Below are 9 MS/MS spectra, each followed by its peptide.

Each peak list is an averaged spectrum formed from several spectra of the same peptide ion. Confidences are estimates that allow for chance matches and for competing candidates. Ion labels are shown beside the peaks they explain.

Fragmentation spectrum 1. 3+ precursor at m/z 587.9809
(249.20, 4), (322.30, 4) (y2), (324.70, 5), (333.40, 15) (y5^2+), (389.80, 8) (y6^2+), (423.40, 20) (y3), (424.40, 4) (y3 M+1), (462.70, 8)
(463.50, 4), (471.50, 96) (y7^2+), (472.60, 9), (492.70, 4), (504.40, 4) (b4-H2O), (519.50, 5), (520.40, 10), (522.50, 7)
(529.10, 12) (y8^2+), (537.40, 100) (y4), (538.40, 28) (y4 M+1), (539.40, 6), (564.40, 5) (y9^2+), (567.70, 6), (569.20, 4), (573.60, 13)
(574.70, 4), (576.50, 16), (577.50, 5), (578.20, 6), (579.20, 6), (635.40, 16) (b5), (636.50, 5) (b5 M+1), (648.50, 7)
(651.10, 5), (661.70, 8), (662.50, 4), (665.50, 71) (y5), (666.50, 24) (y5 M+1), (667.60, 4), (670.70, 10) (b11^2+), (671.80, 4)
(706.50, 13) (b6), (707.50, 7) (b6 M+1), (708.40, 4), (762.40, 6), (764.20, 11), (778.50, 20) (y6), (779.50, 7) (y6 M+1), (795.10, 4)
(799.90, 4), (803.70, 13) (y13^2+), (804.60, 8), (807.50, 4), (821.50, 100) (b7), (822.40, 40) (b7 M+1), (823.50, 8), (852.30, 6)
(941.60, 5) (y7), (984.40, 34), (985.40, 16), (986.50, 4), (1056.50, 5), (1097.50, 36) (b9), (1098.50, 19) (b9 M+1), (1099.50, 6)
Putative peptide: RTYTLADYLKNTFR
Posterior probability: 0.99
Not ruled out: nothing close
Bond coverage: 9 of 13
Taxon: Rattus norvegicus

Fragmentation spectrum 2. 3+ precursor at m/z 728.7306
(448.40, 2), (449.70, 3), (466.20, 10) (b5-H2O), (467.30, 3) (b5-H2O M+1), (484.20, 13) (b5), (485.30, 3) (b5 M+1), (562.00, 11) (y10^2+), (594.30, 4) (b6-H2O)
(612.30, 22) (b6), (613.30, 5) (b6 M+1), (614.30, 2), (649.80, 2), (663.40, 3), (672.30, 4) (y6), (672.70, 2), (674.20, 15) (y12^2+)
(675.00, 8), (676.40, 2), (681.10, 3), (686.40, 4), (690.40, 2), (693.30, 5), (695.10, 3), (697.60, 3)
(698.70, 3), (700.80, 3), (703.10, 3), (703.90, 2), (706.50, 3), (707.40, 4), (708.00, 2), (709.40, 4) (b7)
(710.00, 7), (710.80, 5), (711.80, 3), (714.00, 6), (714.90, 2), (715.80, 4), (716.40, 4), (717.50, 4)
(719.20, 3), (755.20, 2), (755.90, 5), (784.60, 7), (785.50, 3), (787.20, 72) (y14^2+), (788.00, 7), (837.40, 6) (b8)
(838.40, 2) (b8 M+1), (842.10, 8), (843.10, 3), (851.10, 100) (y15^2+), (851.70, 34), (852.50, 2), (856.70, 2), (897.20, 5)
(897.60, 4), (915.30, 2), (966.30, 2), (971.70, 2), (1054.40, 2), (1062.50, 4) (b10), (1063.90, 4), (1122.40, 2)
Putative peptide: VSPSIQPQPQPQPQPISLSR
Posterior probability: 0.90
Not ruled out: nothing close
Bond coverage: 6 of 19

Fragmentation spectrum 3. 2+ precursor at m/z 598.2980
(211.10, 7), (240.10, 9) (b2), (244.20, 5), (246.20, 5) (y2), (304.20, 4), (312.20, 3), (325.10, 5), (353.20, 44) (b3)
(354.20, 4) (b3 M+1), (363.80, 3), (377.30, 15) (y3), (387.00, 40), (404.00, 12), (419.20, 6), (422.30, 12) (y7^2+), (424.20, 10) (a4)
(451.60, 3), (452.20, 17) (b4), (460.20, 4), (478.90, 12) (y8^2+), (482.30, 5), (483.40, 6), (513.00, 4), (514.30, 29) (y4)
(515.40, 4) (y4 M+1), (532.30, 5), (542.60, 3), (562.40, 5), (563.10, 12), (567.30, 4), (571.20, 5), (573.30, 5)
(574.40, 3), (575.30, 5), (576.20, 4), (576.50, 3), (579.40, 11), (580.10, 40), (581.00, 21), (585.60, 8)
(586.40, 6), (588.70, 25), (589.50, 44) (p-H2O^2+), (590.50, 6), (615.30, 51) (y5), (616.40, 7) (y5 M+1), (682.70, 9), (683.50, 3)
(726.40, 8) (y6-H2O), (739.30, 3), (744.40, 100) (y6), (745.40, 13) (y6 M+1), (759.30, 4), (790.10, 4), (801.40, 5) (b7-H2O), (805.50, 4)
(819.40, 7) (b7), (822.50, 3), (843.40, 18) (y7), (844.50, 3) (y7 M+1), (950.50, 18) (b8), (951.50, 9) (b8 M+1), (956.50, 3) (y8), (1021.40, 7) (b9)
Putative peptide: Q[Gln->pyro-Glu]QLVETHMAR
Posterior probability: 0.99
Not ruled out: nothing close
Bond coverage: 8 of 9
Taxon: Rattus norvegicus

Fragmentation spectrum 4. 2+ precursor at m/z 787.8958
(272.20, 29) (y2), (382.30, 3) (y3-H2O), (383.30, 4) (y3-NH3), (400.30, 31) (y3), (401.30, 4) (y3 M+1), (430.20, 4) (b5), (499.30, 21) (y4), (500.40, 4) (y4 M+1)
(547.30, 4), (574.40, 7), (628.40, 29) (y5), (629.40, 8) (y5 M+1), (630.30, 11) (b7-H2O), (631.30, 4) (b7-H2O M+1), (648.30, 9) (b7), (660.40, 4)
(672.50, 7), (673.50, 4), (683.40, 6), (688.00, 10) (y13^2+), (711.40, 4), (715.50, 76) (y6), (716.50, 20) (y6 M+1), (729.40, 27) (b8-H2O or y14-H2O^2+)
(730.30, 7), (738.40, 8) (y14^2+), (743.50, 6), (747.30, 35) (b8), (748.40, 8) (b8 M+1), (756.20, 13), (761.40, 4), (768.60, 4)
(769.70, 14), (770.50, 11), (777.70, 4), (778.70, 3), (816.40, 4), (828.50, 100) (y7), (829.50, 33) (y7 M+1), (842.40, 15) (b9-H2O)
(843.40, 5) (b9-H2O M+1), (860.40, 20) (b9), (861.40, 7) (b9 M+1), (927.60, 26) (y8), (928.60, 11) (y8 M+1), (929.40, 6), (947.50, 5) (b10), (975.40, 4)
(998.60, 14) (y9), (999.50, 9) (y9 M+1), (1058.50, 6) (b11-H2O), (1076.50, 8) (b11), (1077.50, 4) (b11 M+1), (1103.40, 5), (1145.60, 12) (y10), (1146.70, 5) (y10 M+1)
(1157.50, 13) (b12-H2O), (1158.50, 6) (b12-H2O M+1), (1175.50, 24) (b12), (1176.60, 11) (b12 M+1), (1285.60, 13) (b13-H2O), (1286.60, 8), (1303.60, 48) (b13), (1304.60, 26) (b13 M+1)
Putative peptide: VTGGDM[Oxidation]AVLSEVQPR
Posterior probability: 0.99
Not ruled out: nothing close
Bond coverage: 11 of 14

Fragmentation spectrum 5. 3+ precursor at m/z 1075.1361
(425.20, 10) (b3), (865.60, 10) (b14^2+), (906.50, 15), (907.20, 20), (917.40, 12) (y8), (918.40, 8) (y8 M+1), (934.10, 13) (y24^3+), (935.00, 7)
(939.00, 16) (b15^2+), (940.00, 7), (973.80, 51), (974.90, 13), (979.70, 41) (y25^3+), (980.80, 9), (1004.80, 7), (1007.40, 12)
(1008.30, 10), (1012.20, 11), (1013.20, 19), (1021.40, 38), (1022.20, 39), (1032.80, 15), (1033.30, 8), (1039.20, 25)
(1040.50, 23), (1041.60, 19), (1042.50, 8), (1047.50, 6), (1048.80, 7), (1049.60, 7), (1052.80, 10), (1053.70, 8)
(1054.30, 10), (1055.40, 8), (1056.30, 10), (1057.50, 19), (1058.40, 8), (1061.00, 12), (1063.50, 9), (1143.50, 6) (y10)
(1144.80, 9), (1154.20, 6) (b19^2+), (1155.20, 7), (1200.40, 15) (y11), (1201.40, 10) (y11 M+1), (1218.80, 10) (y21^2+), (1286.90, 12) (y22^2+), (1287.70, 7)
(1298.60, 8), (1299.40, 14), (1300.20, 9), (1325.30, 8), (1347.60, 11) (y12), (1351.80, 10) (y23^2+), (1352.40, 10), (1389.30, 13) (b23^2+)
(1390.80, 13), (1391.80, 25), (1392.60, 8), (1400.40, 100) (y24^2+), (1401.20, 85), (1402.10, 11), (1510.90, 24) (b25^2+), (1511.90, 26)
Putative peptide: TWHPEHFFC[Carbamidomethyl]AQC[Carbamidomethyl]GAFFGPEGFHEKDGK
Posterior probability: 0.90
Not ruled out: nothing close
Bond coverage: 12 of 26
Taxon: Rattus norvegicus

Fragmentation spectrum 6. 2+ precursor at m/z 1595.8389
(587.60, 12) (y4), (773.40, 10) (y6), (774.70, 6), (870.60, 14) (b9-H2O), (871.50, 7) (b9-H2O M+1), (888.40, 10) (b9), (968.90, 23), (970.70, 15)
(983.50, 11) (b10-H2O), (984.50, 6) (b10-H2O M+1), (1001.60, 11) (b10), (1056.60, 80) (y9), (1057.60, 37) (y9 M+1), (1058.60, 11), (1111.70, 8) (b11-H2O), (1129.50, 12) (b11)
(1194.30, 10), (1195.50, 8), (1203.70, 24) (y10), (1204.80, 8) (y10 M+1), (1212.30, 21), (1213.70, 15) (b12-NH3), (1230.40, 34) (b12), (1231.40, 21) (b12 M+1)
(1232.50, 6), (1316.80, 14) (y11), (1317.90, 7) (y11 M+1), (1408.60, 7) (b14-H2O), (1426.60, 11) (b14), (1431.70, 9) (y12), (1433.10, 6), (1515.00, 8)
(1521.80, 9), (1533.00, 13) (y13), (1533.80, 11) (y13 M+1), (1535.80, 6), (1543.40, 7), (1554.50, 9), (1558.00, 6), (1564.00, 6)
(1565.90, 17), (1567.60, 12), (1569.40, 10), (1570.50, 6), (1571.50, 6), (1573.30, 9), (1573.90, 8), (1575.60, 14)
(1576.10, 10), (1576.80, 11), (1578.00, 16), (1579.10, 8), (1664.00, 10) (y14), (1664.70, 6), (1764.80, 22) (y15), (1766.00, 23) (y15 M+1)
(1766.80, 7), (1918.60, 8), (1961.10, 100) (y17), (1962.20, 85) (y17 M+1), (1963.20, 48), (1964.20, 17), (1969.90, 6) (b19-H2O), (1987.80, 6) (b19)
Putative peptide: TATDIASEVLQTPVTMTDLFSPVSVWLLR
Posterior probability: 0.90
Not ruled out: nothing close
Bond coverage: 13 of 28
Taxon: Rattus norvegicus

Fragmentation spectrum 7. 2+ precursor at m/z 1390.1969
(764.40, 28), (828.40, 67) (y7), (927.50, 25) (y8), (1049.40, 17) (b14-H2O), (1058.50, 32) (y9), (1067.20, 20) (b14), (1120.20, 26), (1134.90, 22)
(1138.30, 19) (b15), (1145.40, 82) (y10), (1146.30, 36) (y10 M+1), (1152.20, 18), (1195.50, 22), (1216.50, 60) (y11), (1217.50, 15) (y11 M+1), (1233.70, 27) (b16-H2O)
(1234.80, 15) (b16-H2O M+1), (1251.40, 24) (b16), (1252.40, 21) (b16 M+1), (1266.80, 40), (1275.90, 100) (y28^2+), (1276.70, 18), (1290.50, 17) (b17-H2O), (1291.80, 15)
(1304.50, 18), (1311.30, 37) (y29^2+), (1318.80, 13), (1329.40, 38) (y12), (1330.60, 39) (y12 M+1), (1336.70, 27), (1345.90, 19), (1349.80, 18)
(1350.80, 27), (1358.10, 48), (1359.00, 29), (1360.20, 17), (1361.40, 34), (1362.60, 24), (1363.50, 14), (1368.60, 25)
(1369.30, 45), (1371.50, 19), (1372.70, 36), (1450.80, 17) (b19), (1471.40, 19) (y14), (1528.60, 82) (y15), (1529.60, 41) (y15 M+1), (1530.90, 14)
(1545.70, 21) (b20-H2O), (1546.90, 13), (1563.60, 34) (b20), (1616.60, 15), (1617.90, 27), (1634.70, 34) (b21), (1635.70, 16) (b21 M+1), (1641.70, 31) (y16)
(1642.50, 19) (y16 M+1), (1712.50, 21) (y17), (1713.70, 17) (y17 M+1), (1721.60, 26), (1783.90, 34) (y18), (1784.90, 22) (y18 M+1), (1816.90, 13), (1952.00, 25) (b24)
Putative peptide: SAAPGGGSVAAAVAALGAALASMVGQM[Oxidation]TYGR
Posterior probability: 0.90
Not ruled out: nothing close
Bond coverage: 13 of 30
Taxon: Rattus norvegicus

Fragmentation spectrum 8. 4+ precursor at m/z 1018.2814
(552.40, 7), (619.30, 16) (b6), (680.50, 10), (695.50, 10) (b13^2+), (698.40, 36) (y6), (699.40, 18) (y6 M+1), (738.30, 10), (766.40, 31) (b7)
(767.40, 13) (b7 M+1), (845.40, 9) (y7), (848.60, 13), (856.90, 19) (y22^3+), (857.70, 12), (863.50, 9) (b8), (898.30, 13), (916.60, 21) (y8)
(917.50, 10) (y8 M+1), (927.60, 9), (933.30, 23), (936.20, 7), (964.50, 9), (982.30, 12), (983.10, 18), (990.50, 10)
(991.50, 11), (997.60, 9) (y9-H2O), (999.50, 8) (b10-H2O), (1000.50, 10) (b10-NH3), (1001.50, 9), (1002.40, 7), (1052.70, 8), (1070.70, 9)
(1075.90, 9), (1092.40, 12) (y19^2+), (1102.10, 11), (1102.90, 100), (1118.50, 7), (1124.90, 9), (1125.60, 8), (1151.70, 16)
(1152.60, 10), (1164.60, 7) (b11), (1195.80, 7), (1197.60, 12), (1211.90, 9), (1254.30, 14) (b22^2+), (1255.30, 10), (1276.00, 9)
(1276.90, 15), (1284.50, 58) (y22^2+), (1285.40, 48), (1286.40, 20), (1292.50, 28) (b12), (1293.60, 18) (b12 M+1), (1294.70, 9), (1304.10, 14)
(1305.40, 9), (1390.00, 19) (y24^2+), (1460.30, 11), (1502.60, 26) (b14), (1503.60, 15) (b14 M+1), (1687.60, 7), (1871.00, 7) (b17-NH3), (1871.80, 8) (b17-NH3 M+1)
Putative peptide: Q[Gln->pyro-Glu]ASLVHFPPGFQPIPC[Carbamidomethyl]KPLFFDLALNHVAFPPLEDK
Posterior probability: 0.90
Not ruled out: nothing close
Bond coverage: 12 of 35

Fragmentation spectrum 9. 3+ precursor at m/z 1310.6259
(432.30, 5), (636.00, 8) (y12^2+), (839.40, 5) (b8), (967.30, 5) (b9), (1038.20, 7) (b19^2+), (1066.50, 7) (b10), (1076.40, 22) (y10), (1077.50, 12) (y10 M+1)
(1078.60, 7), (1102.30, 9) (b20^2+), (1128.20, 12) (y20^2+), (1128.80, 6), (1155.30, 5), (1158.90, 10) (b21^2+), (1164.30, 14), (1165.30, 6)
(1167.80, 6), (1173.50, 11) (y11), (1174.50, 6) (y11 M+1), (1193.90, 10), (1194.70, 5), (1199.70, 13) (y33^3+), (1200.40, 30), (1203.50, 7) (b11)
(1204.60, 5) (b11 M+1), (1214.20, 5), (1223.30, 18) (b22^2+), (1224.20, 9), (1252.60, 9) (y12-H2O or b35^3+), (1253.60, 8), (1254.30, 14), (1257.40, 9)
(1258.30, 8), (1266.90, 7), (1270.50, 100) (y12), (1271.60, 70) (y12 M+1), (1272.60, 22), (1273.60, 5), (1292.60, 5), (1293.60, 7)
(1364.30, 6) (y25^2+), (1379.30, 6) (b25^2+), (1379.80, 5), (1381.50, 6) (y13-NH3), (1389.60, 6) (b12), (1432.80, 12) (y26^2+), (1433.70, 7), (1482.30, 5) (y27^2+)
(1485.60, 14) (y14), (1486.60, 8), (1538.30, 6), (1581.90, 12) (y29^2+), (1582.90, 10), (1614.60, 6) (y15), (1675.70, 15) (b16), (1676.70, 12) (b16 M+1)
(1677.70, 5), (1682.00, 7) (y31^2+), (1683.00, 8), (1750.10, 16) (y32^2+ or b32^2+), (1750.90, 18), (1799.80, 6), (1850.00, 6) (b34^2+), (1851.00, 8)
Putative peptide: VAYPHSIAQVHWGGGDVHYQLESQPPGPFEVDAEGR
Posterior probability: 0.99
Not ruled out: nothing close
Bond coverage: 17 of 35

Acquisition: Organism of origin: Rattus norvegicus. Precursors were fragmented using CID. Fragment m/z values are accurate only to about 0.5.